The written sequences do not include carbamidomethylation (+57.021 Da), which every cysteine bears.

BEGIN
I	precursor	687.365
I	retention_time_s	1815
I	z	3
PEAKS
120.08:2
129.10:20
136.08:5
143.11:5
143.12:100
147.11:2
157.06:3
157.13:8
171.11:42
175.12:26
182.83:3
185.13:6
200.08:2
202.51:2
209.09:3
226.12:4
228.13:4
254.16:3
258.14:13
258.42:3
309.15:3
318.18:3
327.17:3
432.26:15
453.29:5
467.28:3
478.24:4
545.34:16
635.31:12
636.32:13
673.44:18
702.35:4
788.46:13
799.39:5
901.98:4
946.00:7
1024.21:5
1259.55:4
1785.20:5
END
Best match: GLSSDNKPM(ox)VNLDKLKER [99%]
Explained intensity: 66% | Bonds covered: 9 of 17 | Source protein: SAP domain-containing ribonucleoprotein (SARNP, P82979) | Taxon: Homo sapiens | Order not shown by the fragments: G1-L2, S4-K7, M9-L12, K16-E17
Assigned peaks: 143.12 -> a2 | 171.11 -> b2 | 175.12 -> y1 | 228.13 -> NL internal | 258.14 -> b3 | 327.17 -> b4-18 | 432.26 -> y3 | 545.34 -> y4 | 673.44 -> y5 | 702.35 -> b7 | 788.46 -> y6 | 799.39 -> b8 | 901.98 -> y15^2

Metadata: The sample analysed here came from Homo sapiens. Protease for the digest: trypsin. Ion dissociation was performed by HCD.